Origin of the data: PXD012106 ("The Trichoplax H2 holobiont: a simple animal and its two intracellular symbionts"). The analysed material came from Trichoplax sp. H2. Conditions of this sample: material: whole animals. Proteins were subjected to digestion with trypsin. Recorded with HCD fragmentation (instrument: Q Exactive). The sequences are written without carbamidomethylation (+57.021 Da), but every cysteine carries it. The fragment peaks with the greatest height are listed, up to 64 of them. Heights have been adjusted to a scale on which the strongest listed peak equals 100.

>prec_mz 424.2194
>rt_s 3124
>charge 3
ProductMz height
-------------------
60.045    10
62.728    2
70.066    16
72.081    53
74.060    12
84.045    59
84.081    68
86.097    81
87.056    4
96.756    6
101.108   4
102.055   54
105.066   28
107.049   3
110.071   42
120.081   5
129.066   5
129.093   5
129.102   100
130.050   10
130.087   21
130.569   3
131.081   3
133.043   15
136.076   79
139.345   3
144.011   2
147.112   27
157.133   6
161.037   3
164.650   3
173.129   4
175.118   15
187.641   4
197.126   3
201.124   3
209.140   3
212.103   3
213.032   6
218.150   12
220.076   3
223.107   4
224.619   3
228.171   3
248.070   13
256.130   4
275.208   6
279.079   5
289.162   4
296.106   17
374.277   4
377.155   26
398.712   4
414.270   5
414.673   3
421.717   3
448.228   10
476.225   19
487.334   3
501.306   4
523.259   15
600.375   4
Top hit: (-17.03)-QQHVYEEVKK
Conf.: moderate, 75%
Other contenders: n/a
Precursor neutral mass: 1269.636 Da
Assignments: y1 147.112, y1^2 74.060, y2 275.208, y3 374.277, y3^2 187.641, b3 377.155, b4 476.225, y1-H2O 129.102, y1-NH3 130.087, a1 84.045, a2 212.103, a4 448.228, immonium V 72.081, immonium K-NH3 84.081, immonium K 101.108, immonium E 102.055, immonium H 110.071, immonium Y 136.076